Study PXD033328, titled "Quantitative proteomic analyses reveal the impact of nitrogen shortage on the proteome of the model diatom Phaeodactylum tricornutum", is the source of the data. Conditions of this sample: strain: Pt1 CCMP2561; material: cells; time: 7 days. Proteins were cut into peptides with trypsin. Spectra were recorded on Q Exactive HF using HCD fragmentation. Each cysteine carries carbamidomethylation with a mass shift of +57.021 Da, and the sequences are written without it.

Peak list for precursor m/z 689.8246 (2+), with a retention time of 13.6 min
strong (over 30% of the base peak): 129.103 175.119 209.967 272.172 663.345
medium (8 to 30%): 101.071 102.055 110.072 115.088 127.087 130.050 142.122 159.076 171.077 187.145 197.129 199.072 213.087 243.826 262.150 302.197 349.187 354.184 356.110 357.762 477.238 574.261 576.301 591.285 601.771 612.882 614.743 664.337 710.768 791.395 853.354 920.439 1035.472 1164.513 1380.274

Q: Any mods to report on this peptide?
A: No modifications to list.

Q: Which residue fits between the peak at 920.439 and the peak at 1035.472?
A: Delta = 115.033; match: aspartate (D) (residue mass 115.027).

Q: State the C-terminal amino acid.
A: Arginine [R].

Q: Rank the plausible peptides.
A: {"LTEDEQSQVSSR": "99%"}

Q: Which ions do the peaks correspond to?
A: 175.119 is y1+; 663.345 is y6+; 1164.513 is y10+; 187.145 is a2+; 262.150 is y2+; 791.395 is y7+; 1035.472 is y9+; 920.439 is y8+; 102.055 is Imm-E; 101.071 is Imm-Q; 349.187 is y3+; 576.301 is y5+; 197.129 is b2-H2O+

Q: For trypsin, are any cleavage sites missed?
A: Zero missed sites.